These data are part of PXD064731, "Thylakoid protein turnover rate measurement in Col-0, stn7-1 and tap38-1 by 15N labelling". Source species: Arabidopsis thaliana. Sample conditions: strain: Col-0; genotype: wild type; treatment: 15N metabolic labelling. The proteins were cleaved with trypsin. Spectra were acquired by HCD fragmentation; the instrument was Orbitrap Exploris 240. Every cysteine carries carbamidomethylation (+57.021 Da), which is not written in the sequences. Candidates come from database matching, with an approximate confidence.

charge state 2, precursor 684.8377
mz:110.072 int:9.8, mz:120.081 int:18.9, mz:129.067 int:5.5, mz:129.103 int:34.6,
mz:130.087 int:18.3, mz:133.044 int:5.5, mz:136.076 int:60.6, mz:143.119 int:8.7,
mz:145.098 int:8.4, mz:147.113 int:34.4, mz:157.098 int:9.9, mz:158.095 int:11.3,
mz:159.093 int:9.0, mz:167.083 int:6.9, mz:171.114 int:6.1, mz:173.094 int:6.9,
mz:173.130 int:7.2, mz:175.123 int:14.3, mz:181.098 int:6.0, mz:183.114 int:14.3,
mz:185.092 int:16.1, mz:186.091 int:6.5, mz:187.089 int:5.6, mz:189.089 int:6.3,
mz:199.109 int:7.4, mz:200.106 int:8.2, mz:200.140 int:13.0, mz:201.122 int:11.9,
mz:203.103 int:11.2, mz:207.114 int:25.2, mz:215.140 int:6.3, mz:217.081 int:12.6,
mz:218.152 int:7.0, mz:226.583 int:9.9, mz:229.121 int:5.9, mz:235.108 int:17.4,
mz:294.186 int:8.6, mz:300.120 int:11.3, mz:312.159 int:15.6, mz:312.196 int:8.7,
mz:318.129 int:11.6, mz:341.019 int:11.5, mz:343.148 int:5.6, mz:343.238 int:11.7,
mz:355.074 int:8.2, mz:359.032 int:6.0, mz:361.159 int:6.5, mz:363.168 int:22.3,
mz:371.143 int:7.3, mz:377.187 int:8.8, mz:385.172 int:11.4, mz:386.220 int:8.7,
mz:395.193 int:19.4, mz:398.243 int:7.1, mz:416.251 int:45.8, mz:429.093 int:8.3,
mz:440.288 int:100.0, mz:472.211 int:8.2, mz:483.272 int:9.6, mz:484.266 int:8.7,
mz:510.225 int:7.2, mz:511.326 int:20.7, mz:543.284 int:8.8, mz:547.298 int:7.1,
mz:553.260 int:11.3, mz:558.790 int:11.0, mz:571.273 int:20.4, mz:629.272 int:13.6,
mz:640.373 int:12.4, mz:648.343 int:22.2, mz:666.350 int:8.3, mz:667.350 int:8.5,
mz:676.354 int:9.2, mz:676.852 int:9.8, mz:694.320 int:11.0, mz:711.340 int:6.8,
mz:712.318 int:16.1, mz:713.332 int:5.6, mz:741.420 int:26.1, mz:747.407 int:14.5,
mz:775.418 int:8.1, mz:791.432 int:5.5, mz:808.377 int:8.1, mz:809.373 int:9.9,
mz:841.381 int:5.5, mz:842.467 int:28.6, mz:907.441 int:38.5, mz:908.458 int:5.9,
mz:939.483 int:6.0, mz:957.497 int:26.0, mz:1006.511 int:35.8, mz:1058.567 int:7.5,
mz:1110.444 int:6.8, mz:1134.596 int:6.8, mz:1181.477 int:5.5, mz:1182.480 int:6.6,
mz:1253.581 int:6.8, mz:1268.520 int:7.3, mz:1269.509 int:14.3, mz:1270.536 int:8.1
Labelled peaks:
147.11: y1 +K
218.15: y2 +A
416.25: y4 +PT
547.30: y5 +M
648.34: y6 +T
747.41: y7 +V
907.44: y8 +C
1006.51: y9 +V
235.11: b2 +YA
363.17: b3 +Q
129.10: y1-H2O
130.09: y1-NH3
200.14: y2-H2O
201.12: y2-NH3
398.24: y4-H2O
558.79: y10-H2O(2+)
207.11: a2
133.04: imm(C(cam))
136.08: imm(Y)
Ranking:
  YAQVCVTMPTAK: confident
Molecular formula: C59H97N15O18S2; Share of listed intensity explained: 32%